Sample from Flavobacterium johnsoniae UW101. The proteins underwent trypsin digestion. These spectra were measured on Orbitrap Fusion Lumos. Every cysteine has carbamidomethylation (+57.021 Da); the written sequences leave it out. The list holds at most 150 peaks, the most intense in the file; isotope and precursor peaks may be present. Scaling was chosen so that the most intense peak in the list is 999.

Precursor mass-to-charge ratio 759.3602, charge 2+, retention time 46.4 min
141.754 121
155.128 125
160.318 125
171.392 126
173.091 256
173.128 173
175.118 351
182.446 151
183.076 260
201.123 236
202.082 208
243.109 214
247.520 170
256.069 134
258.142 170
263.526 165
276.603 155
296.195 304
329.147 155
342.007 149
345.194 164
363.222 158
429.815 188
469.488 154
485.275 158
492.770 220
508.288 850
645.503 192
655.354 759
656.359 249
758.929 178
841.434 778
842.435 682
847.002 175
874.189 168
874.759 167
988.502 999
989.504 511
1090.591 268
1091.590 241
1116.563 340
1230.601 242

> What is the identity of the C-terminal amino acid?
R, arginine.

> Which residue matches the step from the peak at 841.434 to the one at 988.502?
Delta = 147.068; match: phenylalanine (F) (residue mass 147.068).

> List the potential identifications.
EASNQFWFGYIR
Probability correct: 0.99

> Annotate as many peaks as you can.
175.118 = y1 | 508.288 = y4 | 655.354 = y5 | 841.434 = y6 | 988.502 = y7 | 1116.563 = y8 | 1230.601 = y9 | 183.076 = b2-H2O | 173.091 = a2 | 202.082 = internal-SN | 243.109 = internal-NQ | 656.359 = y5 iso1 | 842.435 = y6 iso1 | 989.504 = y7 iso1

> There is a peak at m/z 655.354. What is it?
m/z 655.354 is due to y5, that is, the last 5 residues (FGYIR), charge 1+.

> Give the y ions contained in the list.
y1, y4, y5, y6, y7, y8 and y9.

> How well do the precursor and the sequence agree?
Referenced to the computed m/z of 759.3622, the error is -2.7 ppm.